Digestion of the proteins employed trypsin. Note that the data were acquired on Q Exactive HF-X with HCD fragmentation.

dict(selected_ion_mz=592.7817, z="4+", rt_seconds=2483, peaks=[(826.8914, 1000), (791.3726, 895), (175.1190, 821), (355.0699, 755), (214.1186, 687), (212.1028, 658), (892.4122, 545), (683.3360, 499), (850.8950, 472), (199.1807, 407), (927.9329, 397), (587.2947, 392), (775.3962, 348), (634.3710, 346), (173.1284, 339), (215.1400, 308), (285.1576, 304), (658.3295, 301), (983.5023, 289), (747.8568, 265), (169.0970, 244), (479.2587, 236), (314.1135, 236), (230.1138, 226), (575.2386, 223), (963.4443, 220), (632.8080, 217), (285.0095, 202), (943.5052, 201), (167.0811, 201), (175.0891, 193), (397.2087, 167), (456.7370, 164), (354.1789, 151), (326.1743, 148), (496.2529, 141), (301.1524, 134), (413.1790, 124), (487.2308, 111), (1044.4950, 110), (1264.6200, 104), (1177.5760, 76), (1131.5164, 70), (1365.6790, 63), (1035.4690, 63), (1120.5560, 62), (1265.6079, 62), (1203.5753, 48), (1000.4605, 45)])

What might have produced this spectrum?
GTAAAAAAMASETSGHQGYQGFRK (prob. 99%)

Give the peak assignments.
212.1028 b(3)-H2O
214.1186 internal AAA
230.1138 b(3)
285.1576 internal AAAA
301.1524 b(4)
354.1789 b(5)-H2O
496.2529 b(7)-H2O
632.8080 y(11)++
683.3360 y(12)++
747.8568 y(13)++
791.3726 y(14)++
826.8914 y(15)++
892.4122 y(16)++
927.9329 y(17)++
963.4443 y(18)++
983.5023 y(8)
1120.5560 y(9)
1177.5760 y(10)
1264.6200 y(11)
1365.6790 y(12)

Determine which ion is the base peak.
The peak at m/z 826.8914 is y(15)++: the last 15 residues (ASETSGHQGYQGFRK), charge 2+.